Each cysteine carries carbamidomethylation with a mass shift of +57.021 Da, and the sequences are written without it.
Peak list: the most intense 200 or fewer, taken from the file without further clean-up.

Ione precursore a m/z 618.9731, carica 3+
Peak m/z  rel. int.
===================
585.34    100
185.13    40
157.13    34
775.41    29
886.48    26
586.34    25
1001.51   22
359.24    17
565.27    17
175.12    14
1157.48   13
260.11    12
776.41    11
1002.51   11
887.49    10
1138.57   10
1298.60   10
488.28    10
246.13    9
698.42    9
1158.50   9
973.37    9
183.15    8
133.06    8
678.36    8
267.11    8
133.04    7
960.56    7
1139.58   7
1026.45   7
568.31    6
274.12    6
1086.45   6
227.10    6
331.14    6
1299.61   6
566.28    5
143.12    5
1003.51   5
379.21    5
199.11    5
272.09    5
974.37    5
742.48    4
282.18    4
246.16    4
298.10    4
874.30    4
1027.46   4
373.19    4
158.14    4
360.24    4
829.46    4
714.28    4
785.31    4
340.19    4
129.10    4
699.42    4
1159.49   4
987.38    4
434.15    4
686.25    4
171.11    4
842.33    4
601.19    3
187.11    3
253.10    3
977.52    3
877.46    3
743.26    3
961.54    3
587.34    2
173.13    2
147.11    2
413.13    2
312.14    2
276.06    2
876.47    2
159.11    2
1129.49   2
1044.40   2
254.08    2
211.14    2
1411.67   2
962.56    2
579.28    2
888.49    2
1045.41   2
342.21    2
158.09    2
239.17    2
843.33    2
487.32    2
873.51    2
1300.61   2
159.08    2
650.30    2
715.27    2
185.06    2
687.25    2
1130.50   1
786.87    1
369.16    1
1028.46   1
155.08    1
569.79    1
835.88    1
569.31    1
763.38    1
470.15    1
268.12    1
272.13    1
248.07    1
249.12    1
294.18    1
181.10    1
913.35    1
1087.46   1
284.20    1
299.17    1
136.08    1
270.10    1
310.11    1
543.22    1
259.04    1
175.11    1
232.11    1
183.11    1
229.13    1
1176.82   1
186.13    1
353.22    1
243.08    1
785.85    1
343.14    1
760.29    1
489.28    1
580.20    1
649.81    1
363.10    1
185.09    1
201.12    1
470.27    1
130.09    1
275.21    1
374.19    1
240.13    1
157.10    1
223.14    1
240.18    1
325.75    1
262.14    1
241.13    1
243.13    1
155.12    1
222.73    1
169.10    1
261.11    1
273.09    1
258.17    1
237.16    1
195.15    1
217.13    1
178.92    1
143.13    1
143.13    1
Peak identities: y1 +R 175.12, y2 +A 246.16, y3 +L 359.24, y4 +E 488.28, y5 +P 585.34, y6 +I 698.42, y7 +M 829.46, y8 +G 886.48, y9 +D 1001.51, y10 +H 1138.57, y10++ 569.79, y11 +C 1298.60, y11++ 649.81, y12 +I 1411.67, b2 +LA 185.13, b3 +V 284.20, b9 1026.45, b10 +M 1157.48, y1-NH3 158.09, y2-NH3 229.13, y3-NH3 342.21, y4-H2O 470.27, y5-NH3 568.31, a2 157.13, internal-AV-CO 143.12, internal-AV 171.11, internal-IP-CO 183.15, internal-PE-CO 199.11, internal-IP 211.14, internal-PE 227.10, internal-VC-CO 232.11, internal-EL 243.13, internal-CI-CO 246.13, internal-HD 253.10, internal-VC 260.11, internal-CH-CO 270.10, internal-CI 274.12, internal-CH 298.10, internal-HDG 310.11, internal-AVC 331.14, internal-IPE 340.19, internal-VCI 373.19, internal-CHD 413.13, internal-CIC 434.15, internal-CHDG 470.15, immonium C(cam) 133.04, a2 iso1 158.14, b2 iso1 186.13, internal-VC iso1 261.11, y3 iso1 360.24, internal-VCI iso1 374.19, y4 iso1 489.28, y5-NH3 iso1 569.31, y5 iso1 586.34, y5 iso2 587.34, y11++ iso1 650.30, y8 iso1 887.49, y8 iso2 888.49, y9 iso1 1002.51, y9 iso2 1003.51, b9 iso1 1027.46, b9 iso2 1028.46, y10 iso1 1139.58, y11 iso1 1299.61, y11 iso2 1300.61
Assignment: LAVCICHDGMIPELAR (prob. 99%)
Mods: only the fixed ones | Formula: C78H131N23O23S3 | Intensity explained: 65% | Protein: Formamidase (amiF, O25836) | Organism: Helicobacter pylori

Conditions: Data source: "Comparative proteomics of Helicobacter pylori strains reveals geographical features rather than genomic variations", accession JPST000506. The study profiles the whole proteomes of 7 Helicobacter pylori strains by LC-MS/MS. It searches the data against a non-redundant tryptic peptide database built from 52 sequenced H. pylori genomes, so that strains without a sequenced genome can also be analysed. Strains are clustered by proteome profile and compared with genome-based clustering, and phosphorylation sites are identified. Experimental condition: organism: Helicobacter pylori. Digestion protease: trypsin.